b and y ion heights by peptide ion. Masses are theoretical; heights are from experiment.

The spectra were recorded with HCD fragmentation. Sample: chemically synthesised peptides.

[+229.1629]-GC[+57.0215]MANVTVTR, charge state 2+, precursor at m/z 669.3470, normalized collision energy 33
175.119=100 = y1
287.192=24 = b1
447.222=16 = b2
575.351=18 = y5
578.263=32 = b3
649.300=33 = b4
689.394=30 = y6
760.431=19 = y7
763.343=60 = b5
862.411=44 = b6
963.459=45 = b7
1051.502=24 = y9
1062.527=27 = b8
1163.575=22 = b9

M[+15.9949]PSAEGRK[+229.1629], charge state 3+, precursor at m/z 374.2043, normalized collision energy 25
245.095=6 = b2
295.203=80 = y3++
359.724=28 = y4++
373.169=2 = b7++
376.276=8 = y1
395.243=18 = y5++
438.759=62 = y6++
487.285=100 = y7++

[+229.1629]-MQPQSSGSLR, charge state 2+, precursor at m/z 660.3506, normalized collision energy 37
175.119=86 = y1
288.203=9 = y2
361.211=75 = b1
432.257=5 = y4
489.269=100 = b2
519.289=5 = y5
586.322=6 = b3
606.321=13 = y6
714.381=20 = b4
734.379=5 = y7
801.413=17 = b5
831.432=95 = y8
888.445=7 = b6
945.466=10 = b7
959.490=41 = y9
1032.498=28 = b8

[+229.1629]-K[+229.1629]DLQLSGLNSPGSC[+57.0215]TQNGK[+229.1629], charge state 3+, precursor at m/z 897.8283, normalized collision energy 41
351.731=94 = b2++
376.276=38 = y1
408.273=30 = b3++
433.297=77 = y2
472.302=100 = b4++
528.845=39 = b5++
547.340=69 = y3
572.361=53 = b6++
587.428=11 = b1
589.295=8 = y9++
600.871=93 = b7++
657.413=20 = b8++
675.399=28 = y4
702.455=51 = b2
714.435=26 = b9++
757.951=5 = b10++
776.446=23 = y5
815.539=15 = b3
936.477=8 = y6
943.598=39 = b4
1023.509=8 = y7
1056.682=10 = b5
1080.531=16 = y8
1143.714=8 = b6
1177.583=20 = y9
1200.735=10 = b7

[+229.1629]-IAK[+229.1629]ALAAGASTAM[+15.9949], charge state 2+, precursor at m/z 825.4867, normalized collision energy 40
166.053=61 = y1
237.090=36 = y2
338.138=3 = y3
343.254=30 = b1
414.291=15 = b2
513.857=77 = b6++
549.376=46 = b7++
577.887=100 = b8++
613.405=69 = b9++
656.921=30 = b10++
707.445=2 = b11++
771.549=32 = b3
842.586=30 = b4
955.670=22 = b5
1026.708=18 = b6
1097.745=10 = b7
1154.766=10 = b8
1225.803=6 = b9

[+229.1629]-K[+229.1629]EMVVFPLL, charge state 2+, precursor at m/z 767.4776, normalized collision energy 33
245.186=6 = y2
342.239=34 = y3
473.793=23 = b4++
489.307=11 = y4
523.328=58 = b5++
587.428=2 = b1
596.862=100 = b6++
645.388=12 = b7++
701.930=17 = b8++
716.471=1 = b2
847.511=3 = b3
946.580=8 = b4
1045.648=15 = b5
1192.716=19 = b6